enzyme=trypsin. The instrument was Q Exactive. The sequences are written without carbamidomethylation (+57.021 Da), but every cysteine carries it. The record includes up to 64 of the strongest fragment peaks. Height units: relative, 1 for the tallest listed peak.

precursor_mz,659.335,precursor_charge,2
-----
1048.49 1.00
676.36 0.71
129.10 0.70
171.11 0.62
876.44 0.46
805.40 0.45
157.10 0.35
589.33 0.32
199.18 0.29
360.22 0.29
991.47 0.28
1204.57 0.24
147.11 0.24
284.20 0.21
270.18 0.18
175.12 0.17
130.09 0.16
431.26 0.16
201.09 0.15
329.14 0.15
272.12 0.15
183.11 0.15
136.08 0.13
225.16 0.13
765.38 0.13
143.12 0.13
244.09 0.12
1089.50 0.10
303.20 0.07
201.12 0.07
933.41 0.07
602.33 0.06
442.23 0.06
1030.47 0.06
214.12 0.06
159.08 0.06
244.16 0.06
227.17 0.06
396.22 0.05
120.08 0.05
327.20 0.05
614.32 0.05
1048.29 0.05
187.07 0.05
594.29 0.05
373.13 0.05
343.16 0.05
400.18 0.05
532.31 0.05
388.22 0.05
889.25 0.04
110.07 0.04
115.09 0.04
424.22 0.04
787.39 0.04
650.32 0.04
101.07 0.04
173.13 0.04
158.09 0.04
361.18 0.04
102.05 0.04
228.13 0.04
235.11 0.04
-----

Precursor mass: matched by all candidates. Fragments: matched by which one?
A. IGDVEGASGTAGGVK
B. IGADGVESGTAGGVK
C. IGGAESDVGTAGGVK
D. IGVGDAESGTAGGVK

D: IGVGDAESGTAGGVK. Matching b and y ions: 9 for A, 10 for B, 9 for C and 16 for D.

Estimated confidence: firm, 99%
Fragment annotation: 1048.49 y12, 676.36 y8, 129.10 y1-18, 171.11 b2, 876.44 y10, 805.40 y9, 157.10 internal-GV, 589.33 y7, 360.22 y4, 991.47 y11, 1204.57 y14, 147.11 y1, 270.18 b3, 130.09 y1-17, 431.26 y5, 201.09 internal-AE, 329.14 internal-GVGD, 272.12 internal-VGD, 143.12 a2, 244.09 internal-GDA, 303.20 y3, 442.23 b5, 1030.47 y12-18, 214.12 internal-GVG, 159.08 internal-GT, 327.20 b4, 187.07 internal-DA, 373.13 internal-GDAE, 532.31 y6, 424.22 b5-18, 787.39 y9-18, 650.32 precursor-18^2, 102.05 imm(E)